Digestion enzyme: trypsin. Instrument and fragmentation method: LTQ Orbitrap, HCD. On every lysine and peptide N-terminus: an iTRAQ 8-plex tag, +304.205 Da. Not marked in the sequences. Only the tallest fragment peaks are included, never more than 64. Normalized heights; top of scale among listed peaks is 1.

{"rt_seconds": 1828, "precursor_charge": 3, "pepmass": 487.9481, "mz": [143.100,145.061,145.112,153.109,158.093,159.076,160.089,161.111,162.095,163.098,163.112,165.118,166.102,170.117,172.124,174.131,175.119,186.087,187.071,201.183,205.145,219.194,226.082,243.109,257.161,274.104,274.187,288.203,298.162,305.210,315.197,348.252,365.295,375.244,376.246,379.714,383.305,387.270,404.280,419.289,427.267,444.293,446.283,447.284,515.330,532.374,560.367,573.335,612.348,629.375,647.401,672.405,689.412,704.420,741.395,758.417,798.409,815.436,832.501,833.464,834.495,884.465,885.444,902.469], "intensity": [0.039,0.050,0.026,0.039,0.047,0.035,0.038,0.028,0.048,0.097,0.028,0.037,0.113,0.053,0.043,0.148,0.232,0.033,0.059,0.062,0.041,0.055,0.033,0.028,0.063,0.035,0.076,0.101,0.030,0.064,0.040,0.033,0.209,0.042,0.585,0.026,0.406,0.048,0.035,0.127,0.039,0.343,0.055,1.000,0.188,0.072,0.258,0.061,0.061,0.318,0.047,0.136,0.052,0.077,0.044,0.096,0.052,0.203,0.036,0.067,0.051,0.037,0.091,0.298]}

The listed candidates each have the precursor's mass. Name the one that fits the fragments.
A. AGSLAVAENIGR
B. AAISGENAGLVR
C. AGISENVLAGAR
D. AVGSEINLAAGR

AAISGENAGLVR, option B.

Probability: 99%
Marked peaks: 145.061 = int(SG) | 158.093 = y1-NH3 | 159.076 = int(GE-CO) | 175.119 = y1 | 186.087 = int(NA) | 187.071 = int(GE) | 243.109 = int(NAG) | 257.161 = y2-NH3 | 274.104 = int(SGE) | 274.187 = y2 | 305.210 = cleaved tag | 348.252 = a1 | 376.246 = b1 | 379.714 = y7++ | 387.270 = y3 | 419.289 = a2 | 427.267 = y4-NH3 | 444.293 = y4 | 447.284 = b2 | 515.330 = y5 | 532.374 = a3 | 560.367 = b3 | 612.348 = y6-NH3 | 629.375 = y6 | 647.401 = b4 | 704.420 = b5 | 741.395 = y7-NH3 | 758.417 = y7 | 798.409 = y8-NH3 | 815.436 = y8 | 833.464 = b6 | 884.465 = y9-H2O | 885.444 = y9-NH3 | 902.469 = y9